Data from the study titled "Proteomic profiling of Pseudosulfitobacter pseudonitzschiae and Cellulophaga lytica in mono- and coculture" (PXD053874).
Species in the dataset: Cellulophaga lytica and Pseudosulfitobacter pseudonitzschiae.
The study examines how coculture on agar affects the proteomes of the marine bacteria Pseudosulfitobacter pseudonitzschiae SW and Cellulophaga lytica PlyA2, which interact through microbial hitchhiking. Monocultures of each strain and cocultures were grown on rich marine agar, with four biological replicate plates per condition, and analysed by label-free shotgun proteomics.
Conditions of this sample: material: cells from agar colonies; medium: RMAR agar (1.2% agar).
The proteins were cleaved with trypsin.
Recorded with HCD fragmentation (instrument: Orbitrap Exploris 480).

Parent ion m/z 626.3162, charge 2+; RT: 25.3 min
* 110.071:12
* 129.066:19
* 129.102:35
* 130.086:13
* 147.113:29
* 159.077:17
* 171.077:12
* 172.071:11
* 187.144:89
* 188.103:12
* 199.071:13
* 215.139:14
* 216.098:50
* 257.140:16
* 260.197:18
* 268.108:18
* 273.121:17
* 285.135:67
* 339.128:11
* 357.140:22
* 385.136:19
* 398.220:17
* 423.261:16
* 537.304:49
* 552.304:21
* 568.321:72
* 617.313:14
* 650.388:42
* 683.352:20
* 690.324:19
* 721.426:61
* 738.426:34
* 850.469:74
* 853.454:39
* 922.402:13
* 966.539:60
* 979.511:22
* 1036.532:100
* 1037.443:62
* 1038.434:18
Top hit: TNGEEAINYLK
Conf.: high, 99%
Modifications: none; Molecular formula: C54H86N14O20; Calculated monoisotopic mass: 1250.6143 Da; Share of listed intensity explained: 47%; Bonds covered: 9 of 10; Organism: Cellulophaga lytica; Measured neutral mass: 1250.618 Da; Order taken from the database: T1-N2
What each peak is: y(1)-H2O = 129.102, y(1)-NH3 = 130.086, y(1) = 147.113, int(NG) = 172.071, a(2) = 188.103, b(2)-NH3 = 199.071, b(2) = 216.098, y(2) = 260.197, b(3) = 273.121, b(4)-NH3 = 385.136, y(3) = 423.261, y(4) = 537.304, prec-H2O^2+ = 617.313, y(5) = 650.388, y(6) = 721.426, y(7) = 850.469, y(8) = 979.511, y(9) = 1036.532
Likely interfering peptide: FHLDGIPPAQR (2+), giving b(2) = 285.135, b(3) = 398.220, y(5) = 568.321, b(6) = 683.352, y(7) = 738.426, y(8) = 853.454, y(9) = 966.539